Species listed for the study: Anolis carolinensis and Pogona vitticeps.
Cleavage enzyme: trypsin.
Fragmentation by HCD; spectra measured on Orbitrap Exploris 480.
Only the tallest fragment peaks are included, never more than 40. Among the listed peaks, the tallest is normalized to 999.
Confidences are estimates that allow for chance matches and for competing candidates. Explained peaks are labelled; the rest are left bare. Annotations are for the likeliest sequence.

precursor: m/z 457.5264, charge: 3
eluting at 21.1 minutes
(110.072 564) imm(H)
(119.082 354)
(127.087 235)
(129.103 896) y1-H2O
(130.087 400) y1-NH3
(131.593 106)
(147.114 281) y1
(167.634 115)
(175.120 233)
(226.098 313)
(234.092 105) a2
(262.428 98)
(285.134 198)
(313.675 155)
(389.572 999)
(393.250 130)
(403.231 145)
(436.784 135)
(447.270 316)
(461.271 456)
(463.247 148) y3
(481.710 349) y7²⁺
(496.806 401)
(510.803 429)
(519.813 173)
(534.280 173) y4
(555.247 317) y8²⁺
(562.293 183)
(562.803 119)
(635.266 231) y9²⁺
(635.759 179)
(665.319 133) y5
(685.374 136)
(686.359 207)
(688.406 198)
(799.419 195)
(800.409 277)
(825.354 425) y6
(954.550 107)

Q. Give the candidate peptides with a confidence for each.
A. TC[Carbamidomethyl]FHC[Carbamidomethyl]MAC[Carbamidomethyl]RK (confidence 99%)